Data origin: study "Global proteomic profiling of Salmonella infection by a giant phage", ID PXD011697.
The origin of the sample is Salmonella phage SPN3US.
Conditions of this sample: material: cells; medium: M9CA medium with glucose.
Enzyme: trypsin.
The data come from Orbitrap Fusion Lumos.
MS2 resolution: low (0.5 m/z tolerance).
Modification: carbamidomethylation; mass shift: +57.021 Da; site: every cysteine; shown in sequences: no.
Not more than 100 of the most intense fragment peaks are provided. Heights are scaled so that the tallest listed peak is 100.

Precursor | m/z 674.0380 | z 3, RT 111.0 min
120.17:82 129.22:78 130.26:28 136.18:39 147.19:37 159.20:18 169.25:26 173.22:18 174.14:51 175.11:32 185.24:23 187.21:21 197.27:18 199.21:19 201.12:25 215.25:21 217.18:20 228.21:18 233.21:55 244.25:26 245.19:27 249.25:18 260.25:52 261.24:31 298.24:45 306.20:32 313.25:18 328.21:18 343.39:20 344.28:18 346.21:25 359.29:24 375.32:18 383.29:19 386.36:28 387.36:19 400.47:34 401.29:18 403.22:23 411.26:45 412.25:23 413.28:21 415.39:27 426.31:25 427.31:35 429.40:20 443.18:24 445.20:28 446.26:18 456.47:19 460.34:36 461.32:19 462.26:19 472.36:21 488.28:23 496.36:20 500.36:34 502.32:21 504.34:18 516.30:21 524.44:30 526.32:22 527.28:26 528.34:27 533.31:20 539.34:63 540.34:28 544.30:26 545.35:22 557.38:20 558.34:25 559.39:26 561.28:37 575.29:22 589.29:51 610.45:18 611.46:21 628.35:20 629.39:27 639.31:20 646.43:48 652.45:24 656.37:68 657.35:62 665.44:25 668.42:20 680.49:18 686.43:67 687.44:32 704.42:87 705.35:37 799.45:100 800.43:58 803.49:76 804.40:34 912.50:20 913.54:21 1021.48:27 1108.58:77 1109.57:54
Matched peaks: 147.19 y(1)+ +K; 260.25 y(2)+ +L; 359.29 y(3)+ +V; 460.34 y(4)+ +T; 589.29 y(5)+ +E; 704.42 y(6)+ +D; 803.49 y(7)+ +V; 1021.48 y(8)+ +W(+31.99); 1108.58 y(9)+ +S; 611.46 y(10)++ +L; 557.38 b(5)+; 686.43 b(6)+ +E; 799.45 b(7)+ +L; 400.47 b(7)++; 912.50 b(8)+ +L; 500.36 b(9)++ +S; 129.22 y(1)-H2O+; 539.34 b(5)-H2O+; 233.21 a(2)+; 120.17 imm F; 687.44 b(6)+ isotope; 705.35 y(6)+ isotope; 800.43 b(7)+ isotope; 804.40 y(7)+ isotope; 1109.57 y(9)+ isotope
Possible sequences:
#1 FIKPAELLSW(+31.99)VDETVLK, probability 0.90
Molecular formula: C95H150N20O28; Calculated monoisotopic mass: 2019.0928 Da; Error: -0.3 ppm; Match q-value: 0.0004; Observed mass: 2019.092 Da